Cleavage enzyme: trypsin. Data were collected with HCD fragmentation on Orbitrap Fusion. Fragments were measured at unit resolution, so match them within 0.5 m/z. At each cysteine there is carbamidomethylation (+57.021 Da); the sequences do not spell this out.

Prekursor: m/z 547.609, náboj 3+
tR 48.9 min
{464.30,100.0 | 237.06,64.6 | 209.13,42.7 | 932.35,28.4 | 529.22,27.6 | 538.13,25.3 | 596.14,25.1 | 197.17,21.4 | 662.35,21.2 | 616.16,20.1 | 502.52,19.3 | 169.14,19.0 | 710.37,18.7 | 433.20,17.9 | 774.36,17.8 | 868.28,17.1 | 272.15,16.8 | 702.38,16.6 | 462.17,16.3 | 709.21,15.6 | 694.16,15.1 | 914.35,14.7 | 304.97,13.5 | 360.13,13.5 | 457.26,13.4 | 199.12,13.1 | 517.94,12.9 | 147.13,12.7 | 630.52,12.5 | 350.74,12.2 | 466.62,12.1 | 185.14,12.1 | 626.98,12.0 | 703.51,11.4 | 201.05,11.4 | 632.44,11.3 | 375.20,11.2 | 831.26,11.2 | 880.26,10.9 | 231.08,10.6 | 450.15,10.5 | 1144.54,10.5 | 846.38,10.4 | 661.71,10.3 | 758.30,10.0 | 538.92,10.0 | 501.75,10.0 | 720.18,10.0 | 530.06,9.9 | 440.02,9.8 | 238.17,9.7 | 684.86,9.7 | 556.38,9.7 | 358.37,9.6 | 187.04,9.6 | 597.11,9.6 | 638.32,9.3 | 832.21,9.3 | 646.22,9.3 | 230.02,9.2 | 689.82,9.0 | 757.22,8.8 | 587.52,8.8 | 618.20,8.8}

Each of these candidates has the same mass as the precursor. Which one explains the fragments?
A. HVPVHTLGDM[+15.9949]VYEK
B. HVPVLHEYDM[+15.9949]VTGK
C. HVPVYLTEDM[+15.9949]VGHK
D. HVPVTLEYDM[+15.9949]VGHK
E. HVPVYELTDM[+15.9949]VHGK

C
b and y ions with a match: 6 for A, 5 for B, 11 for C, 6 for D and 7 for E.

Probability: 99%
Peak labels: 147.13 (y1), 440.02 (y4), 702.38 (y6), 831.26 (y7), 932.35 (y8), 466.62 (y8^2), 237.06 (b2), 433.20 (b4), 709.21 (b6), 209.13 (a2)